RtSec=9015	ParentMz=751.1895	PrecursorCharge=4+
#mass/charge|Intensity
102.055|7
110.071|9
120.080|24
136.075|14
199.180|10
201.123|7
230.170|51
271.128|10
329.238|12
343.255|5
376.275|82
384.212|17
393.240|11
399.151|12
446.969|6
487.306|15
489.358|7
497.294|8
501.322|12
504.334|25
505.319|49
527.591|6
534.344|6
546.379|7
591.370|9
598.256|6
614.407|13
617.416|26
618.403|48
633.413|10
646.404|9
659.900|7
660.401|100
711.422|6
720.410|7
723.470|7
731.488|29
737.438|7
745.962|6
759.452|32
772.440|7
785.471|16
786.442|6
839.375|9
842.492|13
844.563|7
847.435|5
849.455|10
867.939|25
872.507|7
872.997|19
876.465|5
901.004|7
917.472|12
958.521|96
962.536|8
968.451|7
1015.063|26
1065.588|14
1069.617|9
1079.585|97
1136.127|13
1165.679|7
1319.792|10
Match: [TMT6plex]-VYVEELK[TMT6plex]PTPEGDLEILLQ[Deamidated]K[TMT6plex] 98%
Chemical formula: C130[13C]12H232N25[15N]3O41
Calculated monoisotopic mass: 3000.7243 Da
Share of listed intensity explained: 64%
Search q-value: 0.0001
Source protein: Beta-lactoglobulin (LGB, P02754)
Protein positions: 57-76
Protein's organism: Bos taurus
Order taken from the database: Y2-V3, P8-T9, P10-E11
Ion assignments: 102.055 (imm(E)) | 136.075 (imm(Y)) | 230.170 (cleaved tag) | 329.238 (b(1)) | 376.275 (y(1)) | 399.151 (int. PEGD) | 487.306 (y(6)^2) | 505.319 (y(2)) | 591.370 (b(3)) | 618.403 (y(3)) | 660.401 (b(7)^2) | 720.410 (b(4)) | 731.488 (y(4)) | 759.452 (b(9)^2) | 844.563 (y(5)) | 849.455 (b(5)) | 872.507 (b(11)^2) | 901.004 (b(12)^2) | 958.521 (b(13)^2) | 962.536 (b(6)) | 1015.063 (b(14)^2) | 1079.585 (b(15)^2) | 1136.127 (b(16)^2) | 1319.792 (b(7))

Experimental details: The analysed material came from Felis catus. Sample details: material: kidney cortex. The proteins were cleaved with trypsin. For these measurements the instrument was Orbitrap Fusion Lumos.